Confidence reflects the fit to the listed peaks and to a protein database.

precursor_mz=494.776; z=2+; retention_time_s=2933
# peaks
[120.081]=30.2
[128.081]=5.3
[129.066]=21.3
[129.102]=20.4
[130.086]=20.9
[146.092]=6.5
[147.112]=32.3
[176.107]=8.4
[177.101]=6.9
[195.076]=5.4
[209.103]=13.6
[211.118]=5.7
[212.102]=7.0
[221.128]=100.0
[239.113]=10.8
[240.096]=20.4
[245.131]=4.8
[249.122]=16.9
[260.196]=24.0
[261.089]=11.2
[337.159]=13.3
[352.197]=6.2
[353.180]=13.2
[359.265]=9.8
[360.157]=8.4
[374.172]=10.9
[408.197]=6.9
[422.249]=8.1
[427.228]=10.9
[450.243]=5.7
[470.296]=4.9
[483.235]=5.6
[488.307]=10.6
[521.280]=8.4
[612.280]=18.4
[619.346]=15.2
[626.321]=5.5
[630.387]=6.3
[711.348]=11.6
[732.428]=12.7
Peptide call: QQLMEVLK, probability 99%
Modified residues: none | Elemental formula: C43H77N11O13S | Monoisotopic mass: 987.5423 Da | Bonds covered: 6 of 7 | Source protein: Myb-binding protein 1A (Mybbp1a, Q7TPV4) | Protein's organism: Mus musculus | Observed mass: 987.537 Da | Order not shown by the fragments: none
Marked peaks: {"y(1)-H2O": 129.102, "y(1)-NH3": 130.086, "y(1)": 147.112, "b(2)-H2O": 239.113, "b(2)-NH3": 240.096, "y(2)": 260.196, "b(3)-H2O": 352.197, "b(3)-NH3": 353.180, "y(3)": 359.265, "int(MEV)": 360.157, "int(LME)": 374.172, "y(4)-H2O": 470.296, "b(4)-H2O": 483.235, "y(4)": 488.307, "b(5)-H2O": 612.280, "y(5)": 619.346, "b(6)-H2O": 711.348, "y(6)": 732.428}

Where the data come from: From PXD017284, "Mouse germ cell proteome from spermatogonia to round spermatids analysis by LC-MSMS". Species: Mus musculus. The sample: material: male germ cells; fraction: fraction 3. Protease: trypsin. Instrument: Q Exactive HF, HCD.